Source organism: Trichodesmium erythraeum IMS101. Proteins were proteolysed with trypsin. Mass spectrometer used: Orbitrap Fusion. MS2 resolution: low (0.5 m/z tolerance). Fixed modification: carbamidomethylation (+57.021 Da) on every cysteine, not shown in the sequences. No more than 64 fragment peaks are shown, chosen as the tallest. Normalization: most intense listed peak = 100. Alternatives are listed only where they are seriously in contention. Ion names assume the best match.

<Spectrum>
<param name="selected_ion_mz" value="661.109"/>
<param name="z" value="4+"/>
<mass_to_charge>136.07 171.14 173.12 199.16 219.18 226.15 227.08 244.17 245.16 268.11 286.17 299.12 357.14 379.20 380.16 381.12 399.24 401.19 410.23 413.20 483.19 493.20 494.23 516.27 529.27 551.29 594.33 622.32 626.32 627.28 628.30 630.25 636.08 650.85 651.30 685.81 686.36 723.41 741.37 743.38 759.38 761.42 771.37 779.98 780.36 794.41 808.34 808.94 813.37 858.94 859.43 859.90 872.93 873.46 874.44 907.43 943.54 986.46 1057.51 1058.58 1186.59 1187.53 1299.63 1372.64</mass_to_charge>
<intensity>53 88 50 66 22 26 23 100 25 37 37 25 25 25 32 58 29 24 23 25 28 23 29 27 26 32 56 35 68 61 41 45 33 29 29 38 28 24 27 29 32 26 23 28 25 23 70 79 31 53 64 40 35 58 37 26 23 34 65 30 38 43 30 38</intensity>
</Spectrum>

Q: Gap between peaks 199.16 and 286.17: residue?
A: The distance between the peaks is 87.01, which fits the residue mass of serine (S), 87.03.

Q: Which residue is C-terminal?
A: K, that is, lysine.

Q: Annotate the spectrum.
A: [(171.14, "a2"), (199.16, "b2"), (226.15, "y2-H2O"), (244.17, "y2"), (268.11, "b3-H2O"), (286.17, "b3"), (357.14, "y3"), (380.16, "y7²⁺"), (399.24, "b4"), (529.27, "y10²⁺"), (551.29, "y5"), (622.32, "y6"), (650.85, "y12²⁺"), (685.81, "y13²⁺"), (723.41, "b8-H2O"), (741.37, "b8"), (759.38, "y7"), (771.37, "y15-NH3²⁺ or y15-H2O²⁺"), (779.98, "y15²⁺"), (794.41, "b9-H2O"), (808.34, "y16²⁺"), (859.43, "y17²⁺"), (873.46, "y8"), (874.44, "y8+i"), (907.43, "b10-H2O or y18-NH3²⁺"), (986.46, "y9"), (1057.51, "y10"), (1058.58, "y10+i"), (1186.59, "y11"), (1299.63, "y12")]

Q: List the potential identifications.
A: VVSIIGDGALTGGMALEAINHAGHLPK
Match confidence: 99%